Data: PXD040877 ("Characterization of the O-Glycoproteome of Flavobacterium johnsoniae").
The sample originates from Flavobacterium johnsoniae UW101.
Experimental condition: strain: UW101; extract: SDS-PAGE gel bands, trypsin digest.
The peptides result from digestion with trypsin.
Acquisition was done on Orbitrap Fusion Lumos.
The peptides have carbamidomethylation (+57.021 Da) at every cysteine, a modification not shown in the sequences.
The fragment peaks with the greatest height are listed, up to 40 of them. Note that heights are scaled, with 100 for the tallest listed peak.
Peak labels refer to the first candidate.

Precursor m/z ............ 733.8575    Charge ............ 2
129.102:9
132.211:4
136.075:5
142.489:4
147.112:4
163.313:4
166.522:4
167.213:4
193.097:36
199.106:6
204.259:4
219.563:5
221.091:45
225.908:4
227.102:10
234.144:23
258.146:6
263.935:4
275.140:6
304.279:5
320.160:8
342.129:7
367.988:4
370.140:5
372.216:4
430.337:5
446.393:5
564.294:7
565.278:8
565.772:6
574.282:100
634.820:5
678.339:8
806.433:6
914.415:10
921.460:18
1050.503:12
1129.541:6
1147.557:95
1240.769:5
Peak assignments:
* 147.112 = y1
* 234.144 = y2
* 564.294 = y6
* 678.339 = y7
* 806.433 = y8
* 921.460 = y9
* 1050.503 = y10
* 1147.557 = y11
* 574.282 = y11 2+
* 221.091 = b2
* 320.160 = b3
* 129.102 = y1-H2O
* 1129.541 = y11-H2O
* 565.278 = y11-H2O 2+
* 565.772 = y11-NH3 2+
* 193.097 = a2
* 199.106 = int PE-CO
* 227.102 = int PE
* 342.129 = int PED
* 136.075 = Y immonium
What it could be: {"GYVPEDKNGSSVSK": 0.99}
Mods: none
Molecular formula: C62H99N17O24
Precursor mass error: -3.0 ppm
Source protein: Glycoside hydrolase family 92 (Fjoh_2358, A5FHD9)
Protein positions: 489-502
Order not shown by the fragments: G1-Y2, G9-V12